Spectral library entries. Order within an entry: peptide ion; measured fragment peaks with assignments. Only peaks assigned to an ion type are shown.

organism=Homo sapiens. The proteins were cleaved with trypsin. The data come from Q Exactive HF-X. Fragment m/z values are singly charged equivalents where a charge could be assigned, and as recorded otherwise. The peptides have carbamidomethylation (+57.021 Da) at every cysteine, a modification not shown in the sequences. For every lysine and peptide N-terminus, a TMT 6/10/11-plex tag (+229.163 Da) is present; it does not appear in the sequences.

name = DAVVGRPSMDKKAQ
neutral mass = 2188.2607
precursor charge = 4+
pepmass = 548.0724
230.171	999 "intact tag"
345.198	305 "b(1)"
416.235	343 "b(2)"
515.304	382 "b(3)"
614.373	198 "b(4)"
827.496	310 "b(6)"
932.631	325 "y(4)"
1257.649	273 "b(10)"
1265.732	165 "y(7)"
1362.784	623 "y(8)"
1558.882	113 "y(10)-NH3"
Chance of being right: 99%

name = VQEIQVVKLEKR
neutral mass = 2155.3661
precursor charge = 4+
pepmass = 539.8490
101.071	81 "immonium Q"
102.055	65 "immonium E"
175.119	106 "y(1)"
230.171	436 "intact tag"
329.239	95 "b(1)"
457.298	156 "b(2)"
532.378	171 "y(2)"
558.346	76 "a(3)"
586.341	339 "b(3)"
699.426	75 "b(4)"
827.484	63 "b(5)"
1213.806	62 "y(6)-NH3"
1230.834	69 "y(6)"
1329.901	88 "y(7)"
1440.934	85 "y(8)-NH3"
1457.970	386 "y(8)"
1571.045	148 "y(9)"
1625.009	54 "b(10)"
1700.091	56 "y(10)"
1811.123	98 "y(11)-NH3"
1828.145	171 "y(11)"
2156.379	999 "precursor"
Chance of being right: 99%

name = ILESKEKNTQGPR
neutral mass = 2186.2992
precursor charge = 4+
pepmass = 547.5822
175.119	32 "y(1)"
230.171	153 "intact tag"
255.146	29 "y(2)-NH3"
312.167	25 "y(3)-NH3"
315.260	23 "a(1)"
343.255	39 "b(1)"
456.339	21 "b(2)"
585.382	29 "b(3)"
1029.604	21 "y(7)"
1158.715	17 "b(6)"
1515.975	20 "b(7)"
1602.935	39 "y(10)"
1630.016	40 "b(8)"
1703.070	33 "a(9)"
1731.063	23 "b(9)"
1731.982	25 "y(11)"
1831.130	31 "a(10)"
1845.064	108 "y(12)"
1859.125	50 "b(10)"
1916.145	58 "b(11)"
2187.311	999 "precursor"
Chance of being right: 99%